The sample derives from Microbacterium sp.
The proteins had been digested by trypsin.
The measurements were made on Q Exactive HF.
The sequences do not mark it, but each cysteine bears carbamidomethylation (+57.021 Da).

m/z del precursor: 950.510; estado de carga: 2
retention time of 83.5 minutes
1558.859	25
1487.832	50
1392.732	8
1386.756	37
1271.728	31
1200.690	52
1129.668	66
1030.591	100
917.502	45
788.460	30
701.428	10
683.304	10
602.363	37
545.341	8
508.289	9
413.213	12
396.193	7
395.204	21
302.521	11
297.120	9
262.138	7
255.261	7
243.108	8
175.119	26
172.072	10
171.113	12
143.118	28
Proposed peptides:
- AVGNATDAAVLESVGGTVLR 0.99
Molecular formula: C80H138N24O29
Monoisotopic mass: 1899.0062 Da
Matched intensity: 93%
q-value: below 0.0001
Peaks accounted for: a2 143.118 | b2 171.113 | internal GN 172.072 | y1 175.119 | internal GNA 243.108 | b5-H2O 395.204 | b5-NH3 396.193 | b5 413.213 | y5 545.341 | y6 602.363 | b8-NH3 683.304 | y7 701.428 | y8 788.460 | y9 917.502 | y10 1030.591 | y11 1129.668 | y12 1200.690 | y13 1271.728 | y14 1386.756 | y15 1487.832 | y16 1558.859